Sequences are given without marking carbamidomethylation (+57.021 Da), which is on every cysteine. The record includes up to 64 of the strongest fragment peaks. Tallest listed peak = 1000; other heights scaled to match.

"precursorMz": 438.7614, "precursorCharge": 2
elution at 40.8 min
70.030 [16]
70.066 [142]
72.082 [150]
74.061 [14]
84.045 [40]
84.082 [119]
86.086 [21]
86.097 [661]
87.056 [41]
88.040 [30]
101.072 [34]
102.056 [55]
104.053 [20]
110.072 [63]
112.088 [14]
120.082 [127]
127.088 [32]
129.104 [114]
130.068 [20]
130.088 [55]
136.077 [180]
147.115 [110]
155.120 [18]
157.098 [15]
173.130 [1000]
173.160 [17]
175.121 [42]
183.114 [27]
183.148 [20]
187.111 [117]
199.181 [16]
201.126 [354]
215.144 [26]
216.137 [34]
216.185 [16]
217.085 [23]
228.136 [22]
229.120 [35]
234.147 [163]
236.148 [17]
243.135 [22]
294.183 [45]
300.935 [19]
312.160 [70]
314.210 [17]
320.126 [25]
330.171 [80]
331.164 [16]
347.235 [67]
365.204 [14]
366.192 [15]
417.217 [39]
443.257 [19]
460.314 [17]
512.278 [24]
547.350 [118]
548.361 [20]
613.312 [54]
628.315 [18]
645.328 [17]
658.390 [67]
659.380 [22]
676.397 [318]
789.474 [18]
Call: SLESLLSK - very strong, 99%
PTMs: none; Formula: C38H69N9O14; Mass error: +13.5 ppm; Intensity explained: 70%; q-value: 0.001; Termini: one end was not made by the enzyme; Order not fixed by the main ion series: none
Matched peaks:
  147.115 y1 +K
  234.147 y2 +S
  347.235 y3 +L
  460.314 y4 +L
  547.350 y5 +S
  676.397 y6 +E
  789.474 y7 +L
  201.126 b2 +SL
  330.171 b3 +E
  129.104 y1-H2O
  130.088 y1-NH3
  216.137 y2-H2O
  658.390 y6-H2O
  659.380 y6-NH3
  183.114 b2-H2O
  312.160 b3-H2O
  512.278 b5-H2O
  173.130 a2
  217.085 internal ES
  243.135 internal LE
  314.210 internal SLL
  443.257 internal LESL
  84.045 imm(E-H2O)
  84.082 imm(K-NH3)
  86.097 imm(L/I)
  102.056 imm(E)

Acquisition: The sample comes from Homo sapiens. The sample: strain: HK-2; material: cells. The digest was prepared with trypsin. MS2 spectra: HCD, acquired on Q Exactive.